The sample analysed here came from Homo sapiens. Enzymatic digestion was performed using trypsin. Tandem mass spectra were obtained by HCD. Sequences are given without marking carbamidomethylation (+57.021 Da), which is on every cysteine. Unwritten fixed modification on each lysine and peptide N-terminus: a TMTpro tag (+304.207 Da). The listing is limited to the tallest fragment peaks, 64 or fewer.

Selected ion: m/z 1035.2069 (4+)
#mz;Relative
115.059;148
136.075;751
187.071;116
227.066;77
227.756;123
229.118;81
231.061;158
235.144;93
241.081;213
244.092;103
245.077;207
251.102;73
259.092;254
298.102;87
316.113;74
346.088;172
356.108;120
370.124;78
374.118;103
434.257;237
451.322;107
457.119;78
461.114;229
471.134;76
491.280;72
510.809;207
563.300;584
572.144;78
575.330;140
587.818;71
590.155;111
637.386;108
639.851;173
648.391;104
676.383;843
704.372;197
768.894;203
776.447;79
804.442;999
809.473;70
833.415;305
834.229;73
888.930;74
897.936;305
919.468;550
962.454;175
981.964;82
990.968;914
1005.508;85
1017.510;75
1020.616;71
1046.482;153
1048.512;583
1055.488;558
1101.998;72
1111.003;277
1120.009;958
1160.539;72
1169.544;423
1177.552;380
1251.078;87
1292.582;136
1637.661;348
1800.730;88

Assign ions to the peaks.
{"136.075": "Y immonium", "187.071": "int. EG", "227.066": "int. DE-H2O", "229.118": "int. VE", "231.061": "int. DD", "241.081": "int. EE-H2O", "244.092": "int. QD", "245.077": "int. DE", "259.092": "int. EE", "298.102": "int. EEG-H2O", "316.113": "int. EEG", "346.088": "int. DDD", "356.108": "int. DEE-H2O", "374.118": "int. DEE", "434.257": "b1", "451.322": "y1", "461.114": "int. DDDD", "510.809": "y7^2", "575.330": "y8^2", "637.386": "y3", "639.851": "y9^2", "704.372": "y10^2", "768.894": "y11^2", "833.415": "y12^2", "888.930": "y13-H2O^2", "897.936": "y13^2", "919.468": "b5", "962.454": "y14^2", "1020.616": "y7", "1046.482": "y16-H2O^2", "1048.512": "b6", "1055.488": "y16^2", "1111.003": "y17-H2O^2", "1120.009": "y17^2"}

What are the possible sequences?
1. EIQDEEDDDDYVEEGEEEEEEEEGGLRGEK (0.98)

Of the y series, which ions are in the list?
y1, y3, y7, y8, y9, y10, y11, y12, y13, y14, y16 and y17.

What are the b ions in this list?
b1, b5 and b6.